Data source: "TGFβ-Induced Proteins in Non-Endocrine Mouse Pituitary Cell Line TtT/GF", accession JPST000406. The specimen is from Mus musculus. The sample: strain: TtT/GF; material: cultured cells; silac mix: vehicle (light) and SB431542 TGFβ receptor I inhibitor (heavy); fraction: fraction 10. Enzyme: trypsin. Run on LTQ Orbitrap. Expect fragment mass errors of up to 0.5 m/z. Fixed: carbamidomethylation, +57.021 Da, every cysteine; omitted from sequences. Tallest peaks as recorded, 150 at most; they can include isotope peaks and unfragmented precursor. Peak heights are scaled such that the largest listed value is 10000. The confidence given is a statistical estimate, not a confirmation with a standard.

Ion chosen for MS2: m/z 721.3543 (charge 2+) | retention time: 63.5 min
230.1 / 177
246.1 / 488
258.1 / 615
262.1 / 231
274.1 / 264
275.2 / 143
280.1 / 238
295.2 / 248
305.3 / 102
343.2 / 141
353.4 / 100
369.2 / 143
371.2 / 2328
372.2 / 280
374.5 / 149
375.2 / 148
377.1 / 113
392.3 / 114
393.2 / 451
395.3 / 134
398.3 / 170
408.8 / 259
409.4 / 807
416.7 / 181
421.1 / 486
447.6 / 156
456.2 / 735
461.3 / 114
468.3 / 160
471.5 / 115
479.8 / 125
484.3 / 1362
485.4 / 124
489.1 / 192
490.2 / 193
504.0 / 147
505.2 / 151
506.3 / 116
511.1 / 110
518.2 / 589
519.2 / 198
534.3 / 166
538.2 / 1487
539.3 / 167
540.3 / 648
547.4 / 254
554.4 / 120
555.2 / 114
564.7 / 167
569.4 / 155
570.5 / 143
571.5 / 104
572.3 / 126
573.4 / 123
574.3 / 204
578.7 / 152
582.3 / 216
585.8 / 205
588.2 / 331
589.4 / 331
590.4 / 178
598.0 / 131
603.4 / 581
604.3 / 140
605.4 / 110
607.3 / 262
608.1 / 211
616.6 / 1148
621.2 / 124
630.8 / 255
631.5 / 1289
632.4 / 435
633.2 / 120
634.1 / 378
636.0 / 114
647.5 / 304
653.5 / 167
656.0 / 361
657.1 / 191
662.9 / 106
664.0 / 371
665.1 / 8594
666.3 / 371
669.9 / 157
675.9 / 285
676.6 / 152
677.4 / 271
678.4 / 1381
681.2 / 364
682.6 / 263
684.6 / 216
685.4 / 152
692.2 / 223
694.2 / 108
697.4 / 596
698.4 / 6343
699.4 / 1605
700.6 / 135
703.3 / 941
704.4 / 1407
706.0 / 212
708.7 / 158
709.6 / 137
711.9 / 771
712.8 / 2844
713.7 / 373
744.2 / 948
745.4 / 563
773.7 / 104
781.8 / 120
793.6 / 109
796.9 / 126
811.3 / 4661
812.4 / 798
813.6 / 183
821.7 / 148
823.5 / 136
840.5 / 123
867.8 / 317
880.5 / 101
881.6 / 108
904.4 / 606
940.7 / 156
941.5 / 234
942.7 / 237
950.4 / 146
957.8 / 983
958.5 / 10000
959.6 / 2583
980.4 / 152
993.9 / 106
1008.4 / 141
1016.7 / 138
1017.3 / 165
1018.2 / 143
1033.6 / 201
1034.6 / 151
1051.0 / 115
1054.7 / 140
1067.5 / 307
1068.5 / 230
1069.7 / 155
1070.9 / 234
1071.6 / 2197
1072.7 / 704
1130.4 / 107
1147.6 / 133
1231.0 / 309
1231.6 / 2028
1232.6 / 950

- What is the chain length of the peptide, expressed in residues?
  A total of 11 residues.

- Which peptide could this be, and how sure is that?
  LPCIFICENNR(+6.02)
Est. probability: 99%
Could also be: none found

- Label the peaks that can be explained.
  958.5 y7 | 665.1 y10(2+) | 698.4 y5 | 811.3 y6 | 959.6 y7+i | 371.2 b3 | 1071.6 y8 | 1231.6 y9 | 699.4 y5+i | 538.2 y4 | 484.3 b4 | 631.5 b5 | 616.6 y9(2+) | 1232.6 y9+i | 744.2 b6 | 409.4 y3 | 812.4 y6+i | 1072.7 y8+i | 904.4 b7 | 745.4 b6+i | 632.4 b5+i | 681.2 y5-NH3 | 372.2 b3+i | 295.2 y2 | 941.5 y7-NH3 | 1033.6 b8 | 539.3 y4+i | 1034.6 b8+i | 485.4 b4+i

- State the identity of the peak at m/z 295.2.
  The identity of the m/z 295.2 peak is y2: the last 2 residues (NR), charge 1+.

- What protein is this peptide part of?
  Pyruvate dehydrogenase E1 component subunit alpha, somatic form, mitochondrial (Pdha1, P35486), residues 216 to 226.